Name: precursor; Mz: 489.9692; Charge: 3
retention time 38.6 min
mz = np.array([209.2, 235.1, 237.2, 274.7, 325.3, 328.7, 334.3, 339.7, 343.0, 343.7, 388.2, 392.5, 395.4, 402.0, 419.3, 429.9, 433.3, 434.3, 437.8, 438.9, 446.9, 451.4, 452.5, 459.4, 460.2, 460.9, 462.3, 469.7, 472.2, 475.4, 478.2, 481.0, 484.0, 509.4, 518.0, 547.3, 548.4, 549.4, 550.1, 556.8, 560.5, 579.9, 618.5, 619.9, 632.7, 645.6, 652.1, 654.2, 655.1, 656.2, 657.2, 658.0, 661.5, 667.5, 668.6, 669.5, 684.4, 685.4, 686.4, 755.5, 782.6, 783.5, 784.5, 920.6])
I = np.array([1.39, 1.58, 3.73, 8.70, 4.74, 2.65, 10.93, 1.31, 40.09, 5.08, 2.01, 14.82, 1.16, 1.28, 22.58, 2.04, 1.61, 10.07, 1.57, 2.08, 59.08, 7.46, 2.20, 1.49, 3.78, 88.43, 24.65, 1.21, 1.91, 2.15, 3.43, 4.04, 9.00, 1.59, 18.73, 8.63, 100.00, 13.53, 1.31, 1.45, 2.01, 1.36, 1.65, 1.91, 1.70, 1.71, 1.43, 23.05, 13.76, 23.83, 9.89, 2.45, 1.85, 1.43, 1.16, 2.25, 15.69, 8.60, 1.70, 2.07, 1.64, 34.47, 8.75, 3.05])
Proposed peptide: [TMTpro]-EIHVHPK[TMTpro]
Posterior probability: 98%
Molecular formula: C55[13C]14H112N14[15N]4O16; Theoretical neutral mass: 1466.8855 Da; Precursor error: +0.2 ppm
Fragment matches:
  343.0 b(3)++
  392.5 b(4)++
  434.3 b(1)
  451.4 y(1)
  452.5 y(1) M+1
  460.9 b(5)++
  484.0 prec-H2O+++
  518.0 y(6)++
  547.3 b(2)
  548.4 y(2)
  549.4 y(2) M+1
  684.4 b(3)
  685.4 y(3)
  686.4 y(3) M+1
  783.5 b(4)
  920.6 b(5)

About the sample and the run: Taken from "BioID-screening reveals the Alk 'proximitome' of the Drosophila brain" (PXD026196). The material is from Drosophila melanogaster. The study maps proteins in proximity to the receptor tyrosine kinase Alk in the Drosophila larval brain by in vivo proximity labelling with BirA*, TurboID and miniTurbo fused to endogenous Alk via CRISPR/Cas9 knock-in. Biotinylated proteins were enriched on streptavidin and quantified by multiplexed TMTpro LC-MS/MS against control brains. Experimental condition: material: larval brain; extract: streptavidin pull-down of biotinylated proteins. Enzyme used for proteolysis: trypsin. Fragmentation: CID; instrument: Orbitrap Fusion Lumos. Fragment tolerance: 0.5 m/z.